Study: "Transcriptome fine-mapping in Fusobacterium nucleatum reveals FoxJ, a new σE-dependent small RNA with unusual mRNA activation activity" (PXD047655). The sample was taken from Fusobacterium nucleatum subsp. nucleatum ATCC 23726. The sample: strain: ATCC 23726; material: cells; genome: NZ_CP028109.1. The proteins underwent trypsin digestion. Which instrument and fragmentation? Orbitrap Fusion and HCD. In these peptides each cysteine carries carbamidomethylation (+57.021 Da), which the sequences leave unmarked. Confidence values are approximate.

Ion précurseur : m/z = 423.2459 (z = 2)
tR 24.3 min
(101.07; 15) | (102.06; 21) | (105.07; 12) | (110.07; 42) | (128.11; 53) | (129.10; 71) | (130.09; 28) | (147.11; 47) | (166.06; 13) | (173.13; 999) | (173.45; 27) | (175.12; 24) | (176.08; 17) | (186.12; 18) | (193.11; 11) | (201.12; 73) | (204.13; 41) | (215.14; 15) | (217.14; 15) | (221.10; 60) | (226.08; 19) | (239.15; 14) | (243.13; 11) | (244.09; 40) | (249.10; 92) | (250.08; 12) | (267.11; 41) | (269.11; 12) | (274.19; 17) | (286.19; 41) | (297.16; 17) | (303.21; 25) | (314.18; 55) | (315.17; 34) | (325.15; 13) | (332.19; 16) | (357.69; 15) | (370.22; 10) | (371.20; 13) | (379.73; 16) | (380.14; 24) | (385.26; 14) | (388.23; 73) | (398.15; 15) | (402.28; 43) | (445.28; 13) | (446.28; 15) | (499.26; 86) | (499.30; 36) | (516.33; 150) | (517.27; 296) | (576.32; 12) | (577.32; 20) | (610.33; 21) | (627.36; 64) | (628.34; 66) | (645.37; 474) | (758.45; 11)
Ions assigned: y1+ = 147.11; y2+ = 303.21; y3+ = 402.28; y4+ = 516.33; y5+ = 645.37; y6+ = 758.45; y6++ = 379.73; b2+ = 201.12; y1-H2O+ = 129.10; y1-NH3+ = 130.09; y2-NH3+ = 286.19; y3-NH3+ = 385.26; y4-NH3+ = 499.30; y5-H2O+ = 627.36; y5-NH3+ = 628.34; y5-H2O++ = 314.18; a2+ = 173.13; internal-IE-CO = 215.14; internal-EN-H2O = 226.08; internal-IE = 243.13; internal-EN = 244.09; internal-NVR = 370.22; internal-ENVR = 499.26; E immonium = 102.06
Ranking:
1. SIENVRK	99%
Formula: C35H64N12O12; Calculated mass: 844.4767 Da; Matched intensity: 68%; Cleavages seen: 6 of 6; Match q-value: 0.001; Source protein: Transcription termination/antitermination protein NusG (nusG, D5RF69); Protein positions: 2-8; Precursor neutral mass: 844.477 Da; Order taken from the database: none